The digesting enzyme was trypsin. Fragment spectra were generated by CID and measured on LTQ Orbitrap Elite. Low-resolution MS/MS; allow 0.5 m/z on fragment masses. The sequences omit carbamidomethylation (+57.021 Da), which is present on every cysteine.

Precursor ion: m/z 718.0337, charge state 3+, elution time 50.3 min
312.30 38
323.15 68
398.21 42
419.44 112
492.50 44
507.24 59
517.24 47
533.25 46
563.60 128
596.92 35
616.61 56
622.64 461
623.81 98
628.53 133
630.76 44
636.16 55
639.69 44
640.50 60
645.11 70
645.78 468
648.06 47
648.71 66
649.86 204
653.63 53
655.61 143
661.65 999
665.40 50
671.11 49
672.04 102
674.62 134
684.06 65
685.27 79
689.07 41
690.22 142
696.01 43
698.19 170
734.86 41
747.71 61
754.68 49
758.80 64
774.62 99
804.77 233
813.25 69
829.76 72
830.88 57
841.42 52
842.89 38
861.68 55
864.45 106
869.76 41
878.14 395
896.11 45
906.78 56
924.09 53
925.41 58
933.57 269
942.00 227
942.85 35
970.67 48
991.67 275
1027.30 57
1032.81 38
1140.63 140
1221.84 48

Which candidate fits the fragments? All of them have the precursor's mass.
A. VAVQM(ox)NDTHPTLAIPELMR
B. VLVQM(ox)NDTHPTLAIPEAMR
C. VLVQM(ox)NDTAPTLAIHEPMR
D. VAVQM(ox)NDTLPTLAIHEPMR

A, which is VAVQM(ox)NDTHPTLAIPELMR. Matches (b and y ions) = 20 for A, 4 for B, 4 for C and 11 for D.

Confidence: almost certain
Fragment ions: 419.44 -> y3 | 645.78 -> y5 | 758.80 -> y6 | 829.76 -> y7 | 1140.63 -> y10 | 639.69 -> y11++ | 690.22 -> y12++ | 747.71 -> y13++ | 804.77 -> y14++ | 878.14 -> y15++ | 942.00 -> y16++ | 991.67 -> y17++ | 661.65 -> y17+++ | 1027.30 -> y18++ | 774.62 -> b7 | 698.19 -> b13++ | 754.68 -> b14++ | 622.64 -> y16-H2O+++ | 628.53 -> y5-NH3 or y16+++